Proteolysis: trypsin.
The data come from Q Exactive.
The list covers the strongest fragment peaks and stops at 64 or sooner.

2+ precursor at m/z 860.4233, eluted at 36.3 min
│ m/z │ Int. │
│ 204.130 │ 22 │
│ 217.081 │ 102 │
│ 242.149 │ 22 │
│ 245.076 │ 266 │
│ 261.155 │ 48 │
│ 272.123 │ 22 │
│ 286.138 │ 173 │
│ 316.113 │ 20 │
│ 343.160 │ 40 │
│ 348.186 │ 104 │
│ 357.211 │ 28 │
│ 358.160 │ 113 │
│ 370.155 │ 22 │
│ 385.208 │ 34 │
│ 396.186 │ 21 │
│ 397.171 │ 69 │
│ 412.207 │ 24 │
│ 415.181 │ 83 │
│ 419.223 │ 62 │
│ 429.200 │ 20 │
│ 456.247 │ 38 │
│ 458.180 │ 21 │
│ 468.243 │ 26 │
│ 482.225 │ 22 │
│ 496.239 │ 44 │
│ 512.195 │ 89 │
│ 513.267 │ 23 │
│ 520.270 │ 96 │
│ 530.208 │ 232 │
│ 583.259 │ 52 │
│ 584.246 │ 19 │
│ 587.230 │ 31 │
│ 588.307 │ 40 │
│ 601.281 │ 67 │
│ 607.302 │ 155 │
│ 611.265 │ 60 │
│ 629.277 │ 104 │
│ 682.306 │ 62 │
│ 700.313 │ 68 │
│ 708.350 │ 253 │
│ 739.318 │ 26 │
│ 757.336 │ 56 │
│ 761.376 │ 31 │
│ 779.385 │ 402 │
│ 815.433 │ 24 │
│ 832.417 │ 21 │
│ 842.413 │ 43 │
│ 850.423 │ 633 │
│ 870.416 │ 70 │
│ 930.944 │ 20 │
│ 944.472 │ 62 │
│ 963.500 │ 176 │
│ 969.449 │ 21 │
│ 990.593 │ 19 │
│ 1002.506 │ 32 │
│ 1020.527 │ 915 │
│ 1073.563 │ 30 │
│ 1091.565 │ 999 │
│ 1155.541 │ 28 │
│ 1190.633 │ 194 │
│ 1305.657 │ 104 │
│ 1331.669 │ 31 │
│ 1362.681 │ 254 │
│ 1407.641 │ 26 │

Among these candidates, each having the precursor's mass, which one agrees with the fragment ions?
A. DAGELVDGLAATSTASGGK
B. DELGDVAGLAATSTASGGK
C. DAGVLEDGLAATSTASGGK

Answer: B

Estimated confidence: 0.99
Interpreted peaks: y13 = 1091.565, y12 = 1020.527, y10 = 850.423, y9 = 779.385, b2 = 245.076, y16 = 1362.681, y8 = 708.350, b5 = 530.208, y14 = 1190.633, y11 = 963.500, internal LGD = 286.138, y7 = 607.302, b3 = 358.160, y15 = 1305.657, y4 = 348.186, b6 = 629.277, a2 = 217.081, y6 = 520.270, b5-18 = 512.195, b4 = 415.181, b9 = 870.416, b4-18 = 397.171, b7 = 700.313, a6 = 601.281, y5 = 419.223, b7-18 = 682.306, b6-18 = 611.265, b8 = 757.336, y3 = 261.155, internal GDVA = 343.160, internal LGDV = 385.208, y9-18 = 761.376, y13-18 = 1073.563, internal LAAT = 357.211, b8-18 = 739.318, internal GDV = 272.123, y2 = 204.130, internal AGL = 242.149, y10-18 = 832.417